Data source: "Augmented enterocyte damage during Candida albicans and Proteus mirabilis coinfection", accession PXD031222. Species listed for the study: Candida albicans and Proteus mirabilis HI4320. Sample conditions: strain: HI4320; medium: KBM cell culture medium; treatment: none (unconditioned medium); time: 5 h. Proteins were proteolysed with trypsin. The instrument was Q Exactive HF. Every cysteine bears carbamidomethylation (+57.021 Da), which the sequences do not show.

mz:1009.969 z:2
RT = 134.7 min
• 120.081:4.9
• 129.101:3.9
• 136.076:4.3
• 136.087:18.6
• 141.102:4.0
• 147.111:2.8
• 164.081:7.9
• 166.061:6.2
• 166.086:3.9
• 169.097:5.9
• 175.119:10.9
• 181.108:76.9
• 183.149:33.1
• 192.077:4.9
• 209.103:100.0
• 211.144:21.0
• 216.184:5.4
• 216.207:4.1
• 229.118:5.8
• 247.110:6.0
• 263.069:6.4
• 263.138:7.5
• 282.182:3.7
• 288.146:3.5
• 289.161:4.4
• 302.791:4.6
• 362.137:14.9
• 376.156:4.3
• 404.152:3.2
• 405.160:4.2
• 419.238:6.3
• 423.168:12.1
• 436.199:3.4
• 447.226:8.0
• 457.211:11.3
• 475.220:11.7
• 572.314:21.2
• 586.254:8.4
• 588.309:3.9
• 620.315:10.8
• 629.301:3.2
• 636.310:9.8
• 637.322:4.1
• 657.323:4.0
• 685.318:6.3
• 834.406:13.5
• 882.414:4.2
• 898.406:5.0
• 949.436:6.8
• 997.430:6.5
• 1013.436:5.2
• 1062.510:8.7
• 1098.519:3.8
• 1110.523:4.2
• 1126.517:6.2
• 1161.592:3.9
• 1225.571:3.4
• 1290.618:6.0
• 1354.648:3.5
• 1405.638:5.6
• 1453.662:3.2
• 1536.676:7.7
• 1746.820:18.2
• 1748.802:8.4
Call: HAPIMDEVLDFDTVM[Oxidation]NR 95%
Modifications: oxidation on M15
Theoretical neutral mass: 2017.9237 Da
Cleavages seen: 11 of 16
Residues whose order the peaks leave open: H1-A2, P3-I4, M5-D6, F11-D12, T13-V14
Peak annotations: b2 at 209.103, a2 at 181.108, y5-64 at 572.314, y7-64 at 834.406, int. PIMD at 457.211, y1 at 175.119, y5 at 636.310, int. PIMDE at 586.254, y8-64 at 949.436, int. PIMDEV at 685.318, b4 at 419.238, y9 at 1126.517, y8 at 1013.436, y7 at 898.406, imm F at 120.081, y2 at 289.161, y10-64 at 1161.592, int. API at 282.182, b3-18 at 288.146, y11 at 1354.648, y3 at 436.199, y10 at 1225.571